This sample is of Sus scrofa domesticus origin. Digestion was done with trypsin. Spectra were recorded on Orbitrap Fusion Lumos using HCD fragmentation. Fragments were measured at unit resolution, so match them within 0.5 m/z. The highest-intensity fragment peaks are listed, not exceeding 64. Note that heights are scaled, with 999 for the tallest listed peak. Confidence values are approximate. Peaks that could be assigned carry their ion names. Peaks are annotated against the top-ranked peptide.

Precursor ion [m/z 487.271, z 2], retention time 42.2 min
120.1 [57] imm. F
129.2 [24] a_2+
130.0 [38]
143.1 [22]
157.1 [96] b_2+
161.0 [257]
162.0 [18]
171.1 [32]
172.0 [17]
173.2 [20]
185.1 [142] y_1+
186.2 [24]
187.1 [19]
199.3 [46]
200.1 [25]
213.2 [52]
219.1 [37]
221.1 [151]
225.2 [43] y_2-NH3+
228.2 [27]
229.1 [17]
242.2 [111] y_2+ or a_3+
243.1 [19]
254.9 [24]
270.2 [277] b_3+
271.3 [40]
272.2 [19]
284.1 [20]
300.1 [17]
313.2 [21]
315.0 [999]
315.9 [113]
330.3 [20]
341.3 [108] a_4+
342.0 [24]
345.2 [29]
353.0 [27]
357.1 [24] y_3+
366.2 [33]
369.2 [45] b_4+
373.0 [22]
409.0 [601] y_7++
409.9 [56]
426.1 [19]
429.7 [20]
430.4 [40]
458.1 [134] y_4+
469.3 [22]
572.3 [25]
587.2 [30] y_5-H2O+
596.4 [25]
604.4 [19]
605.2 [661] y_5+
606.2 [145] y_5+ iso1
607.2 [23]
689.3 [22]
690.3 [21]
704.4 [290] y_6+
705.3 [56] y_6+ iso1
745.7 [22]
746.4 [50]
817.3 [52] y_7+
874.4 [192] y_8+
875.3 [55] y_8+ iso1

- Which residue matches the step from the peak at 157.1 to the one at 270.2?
  The residue matching the gap of 113.1 is leucine or isoleucine (L/I), residue mass 113.1.

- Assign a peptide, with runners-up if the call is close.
  VGLVFTDGR[Label:13C(6)15N(4)] [0.99]

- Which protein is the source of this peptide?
  VWFA domain-containing protein (A0A8D1GD92), residues 633 to 641; number of other genes with the same peptide: 19.